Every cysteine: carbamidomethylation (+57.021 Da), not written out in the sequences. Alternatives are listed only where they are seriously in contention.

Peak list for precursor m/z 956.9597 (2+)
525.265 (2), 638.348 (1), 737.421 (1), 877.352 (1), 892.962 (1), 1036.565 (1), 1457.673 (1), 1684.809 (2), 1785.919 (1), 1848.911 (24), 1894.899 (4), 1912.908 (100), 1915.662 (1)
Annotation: 525.265 y5 | 638.348 y6 | 737.421 y7 | 877.352 b8 | 1036.565 y10 | 1457.673 b14-H2O | 1912.908 p
Sequences that fit:
* SSM[Oxidation]VTM[Oxidation]AHLADVLSFSGK [weak, 60%]
* another sequence or form [weak, 40%]

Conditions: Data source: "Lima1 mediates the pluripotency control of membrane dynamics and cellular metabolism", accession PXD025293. Species of origin: Mus musculus. Sample details: treatment: proximity-dependent biotinylation of Lima1 interactors; extract: anti-biotin antibody enrichment of biotinylated peptides. The protease here was trypsin. MS/MS acquired on timsTOF Pro. Where isotope peaks gave a fragment's charge, it was converted to its singly charged m/z.